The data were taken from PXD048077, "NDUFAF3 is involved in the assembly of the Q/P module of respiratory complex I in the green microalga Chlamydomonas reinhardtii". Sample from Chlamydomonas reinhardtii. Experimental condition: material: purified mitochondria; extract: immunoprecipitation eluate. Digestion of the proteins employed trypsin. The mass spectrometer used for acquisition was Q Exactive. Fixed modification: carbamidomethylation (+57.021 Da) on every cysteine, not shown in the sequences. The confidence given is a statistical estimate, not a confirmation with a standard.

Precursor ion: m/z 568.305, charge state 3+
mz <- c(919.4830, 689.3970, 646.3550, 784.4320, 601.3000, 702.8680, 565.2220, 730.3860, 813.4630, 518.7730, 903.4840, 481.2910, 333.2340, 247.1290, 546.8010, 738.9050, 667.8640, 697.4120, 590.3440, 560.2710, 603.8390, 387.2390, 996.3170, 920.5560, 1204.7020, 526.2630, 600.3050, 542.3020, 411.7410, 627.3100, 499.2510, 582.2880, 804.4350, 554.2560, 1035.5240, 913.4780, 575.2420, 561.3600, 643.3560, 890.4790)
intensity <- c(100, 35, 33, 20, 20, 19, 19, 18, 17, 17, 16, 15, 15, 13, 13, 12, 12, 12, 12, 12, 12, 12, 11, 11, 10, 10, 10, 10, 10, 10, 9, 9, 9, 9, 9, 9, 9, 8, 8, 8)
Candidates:
1) VQAAETALPDFDLGKK - 0.90
Modifications: none
Chemical formula: C76H123N19O25
Calculated mass: 1701.8938 Da
Explained intensity: 34%
Cleavages seen: 4 of 15
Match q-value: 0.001
Source protein: Uncharacterized protein (CHLRE_07g315400v5, A8I699)
Species: Chlamydomonas reinhardtii
Assigned peaks:
b5: 499.2510
b6-H2O: 582.2880
b6: 600.3050
y6-H2O: 689.3970
y13++: 702.8680
b8: 784.4320
y7-H2O: 804.4350
y8: 919.4830